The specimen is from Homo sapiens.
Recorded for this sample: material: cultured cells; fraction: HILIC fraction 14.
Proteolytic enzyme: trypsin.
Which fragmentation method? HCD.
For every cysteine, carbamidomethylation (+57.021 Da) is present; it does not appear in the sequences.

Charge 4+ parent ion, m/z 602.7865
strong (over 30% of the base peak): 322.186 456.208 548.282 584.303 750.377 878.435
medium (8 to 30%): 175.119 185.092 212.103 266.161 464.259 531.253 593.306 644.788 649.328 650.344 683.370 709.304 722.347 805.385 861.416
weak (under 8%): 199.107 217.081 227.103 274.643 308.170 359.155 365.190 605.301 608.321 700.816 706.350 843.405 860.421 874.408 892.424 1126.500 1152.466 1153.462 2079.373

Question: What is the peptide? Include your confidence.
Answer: HKVNEHEQDGNELQTTPEFR
How sure: confident

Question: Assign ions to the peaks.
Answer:
m/z 175.119: y1
m/z 199.107: TP internal
m/z 227.103: PE internal
m/z 266.161: b2
m/z 274.643: y4++
m/z 322.186: y2
m/z 531.253: y4-NH3
m/z 548.282: y4
m/z 608.321: b5
m/z 644.788: b11++
m/z 649.328: y5
m/z 709.304: b12++
m/z 750.377: y6
m/z 860.421: y7-H2O
m/z 861.416: y7-NH3
m/z 874.408: b7
m/z 878.435: y7
Probably co-isolated: AVHGVEETSSEVKPPNE (3+, m/z 603.63): b3 308.170, y3 359.155, b4 365.190, y4 456.208, b5 464.259, y5 584.303, b6 593.306, y6 683.370, b7 722.347, b11 1126.500